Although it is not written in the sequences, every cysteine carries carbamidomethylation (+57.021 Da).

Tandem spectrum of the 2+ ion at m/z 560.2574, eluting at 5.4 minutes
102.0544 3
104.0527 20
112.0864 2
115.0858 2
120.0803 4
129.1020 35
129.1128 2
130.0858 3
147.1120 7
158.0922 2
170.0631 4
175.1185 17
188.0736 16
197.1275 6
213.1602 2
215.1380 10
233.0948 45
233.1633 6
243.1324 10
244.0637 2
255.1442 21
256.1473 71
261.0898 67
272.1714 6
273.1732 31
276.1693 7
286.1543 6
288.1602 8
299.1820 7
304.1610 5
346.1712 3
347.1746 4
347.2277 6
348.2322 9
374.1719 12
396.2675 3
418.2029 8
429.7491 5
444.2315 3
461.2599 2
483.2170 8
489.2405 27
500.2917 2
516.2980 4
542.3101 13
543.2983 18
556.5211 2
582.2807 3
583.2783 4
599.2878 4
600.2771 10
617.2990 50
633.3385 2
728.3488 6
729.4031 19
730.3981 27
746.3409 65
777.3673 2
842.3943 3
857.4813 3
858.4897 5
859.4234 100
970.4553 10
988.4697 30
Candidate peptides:
* MELEQANER | confident, 99%
Elemental formula: C44H74N14O18S; Calculated monoisotopic mass: 1118.5026 Da; Error: -2.1 ppm; Explained intensity: 56%; Bonds covered: 8 of 8; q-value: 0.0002; Precursor neutral mass: 1118.500 Da
Fragment ions: immonium E at 102.0544; immonium M at 104.0527; immonium R-NH3 at 112.0864; immonium R at 129.1128; y_1-NH3 at 158.0922; y_1 at 175.1185; internal EL-CO at 215.1380; a_2 at 233.0948; internal EL at 243.1324; b_2 at 261.0898; y_2 at 304.1610; b_3 at 374.1719; y_3 at 418.2029; y_4 at 489.2405; y_5-H2O at 599.2878; y_5-NH3 at 600.2771; y_5 at 617.2990; y_6 at 746.3409; y_7-NH3 at 842.3943; y_7 at 859.4234; y_8-H2O at 970.4553; y_8 at 988.4697

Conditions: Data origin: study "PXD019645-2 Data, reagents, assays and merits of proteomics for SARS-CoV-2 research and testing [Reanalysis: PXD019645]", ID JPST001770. Proteolysis was carried out with trypsin. These spectra were measured on Orbitrap Fusion Lumos.